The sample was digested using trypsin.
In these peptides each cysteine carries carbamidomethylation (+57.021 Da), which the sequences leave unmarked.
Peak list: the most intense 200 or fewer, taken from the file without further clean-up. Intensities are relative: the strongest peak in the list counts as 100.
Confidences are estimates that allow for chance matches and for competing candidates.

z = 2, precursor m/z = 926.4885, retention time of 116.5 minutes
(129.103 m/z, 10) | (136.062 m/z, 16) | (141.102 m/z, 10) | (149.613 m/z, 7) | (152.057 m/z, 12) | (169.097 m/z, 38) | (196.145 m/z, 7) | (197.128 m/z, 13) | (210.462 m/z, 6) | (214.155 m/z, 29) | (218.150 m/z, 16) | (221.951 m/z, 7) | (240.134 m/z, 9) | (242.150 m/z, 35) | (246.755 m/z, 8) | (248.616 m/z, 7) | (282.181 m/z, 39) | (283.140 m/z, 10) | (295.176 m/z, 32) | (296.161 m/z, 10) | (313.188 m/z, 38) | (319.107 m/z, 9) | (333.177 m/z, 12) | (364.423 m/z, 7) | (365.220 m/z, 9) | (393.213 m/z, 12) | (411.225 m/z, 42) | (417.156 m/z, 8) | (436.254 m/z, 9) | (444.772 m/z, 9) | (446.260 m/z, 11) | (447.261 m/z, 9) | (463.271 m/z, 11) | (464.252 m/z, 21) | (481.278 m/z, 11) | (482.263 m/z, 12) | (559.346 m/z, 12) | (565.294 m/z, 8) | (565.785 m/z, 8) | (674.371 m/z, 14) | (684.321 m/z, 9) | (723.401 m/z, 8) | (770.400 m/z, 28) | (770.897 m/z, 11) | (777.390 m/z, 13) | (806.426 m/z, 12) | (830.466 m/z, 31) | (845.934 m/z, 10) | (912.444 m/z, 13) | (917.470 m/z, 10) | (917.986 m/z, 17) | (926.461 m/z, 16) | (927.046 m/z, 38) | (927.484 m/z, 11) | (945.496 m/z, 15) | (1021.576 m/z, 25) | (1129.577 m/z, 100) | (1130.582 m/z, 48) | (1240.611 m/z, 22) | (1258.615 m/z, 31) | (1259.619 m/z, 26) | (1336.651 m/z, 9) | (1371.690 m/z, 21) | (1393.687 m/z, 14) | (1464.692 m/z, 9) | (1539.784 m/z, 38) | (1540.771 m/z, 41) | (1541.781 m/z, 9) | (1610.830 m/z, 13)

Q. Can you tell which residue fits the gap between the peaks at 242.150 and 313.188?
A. gap=71.038; residue=alanine (A); residue mass=71.037

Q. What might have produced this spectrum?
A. QIAPAIEPSN(deam)GVDIIDAK
Confidence: 0.98
Also possible: none in contention

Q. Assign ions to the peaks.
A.
129.103: y1-H2O
141.102: internal AP-CO
169.097: internal AP
214.155: a2
218.150: y2
240.134: internal APA
242.150: b2
282.181: internal IAP
295.176: b3-H2O
296.161: b3-NH3
313.188: b3
333.177: y3
393.213: b4-NH3
411.225: internal PAIE
446.260: y4
463.271: b5-H2O
464.252: b5-NH3
481.278: b5
559.346: y5
565.294: y11 2+
674.371: y6
723.401: b7
770.400: y15 2+
770.897: y15 2+ isotope
830.466: y8
917.470: precursor-H2O 2+
917.986: precursor-NH3 2+
945.496: y9
1129.577: y11
1130.582: y11 isotope
1240.611: y12-H2O
1258.615: y12
1259.619: y12 isotope
1371.690: y13
1539.784: y15
1610.830: y16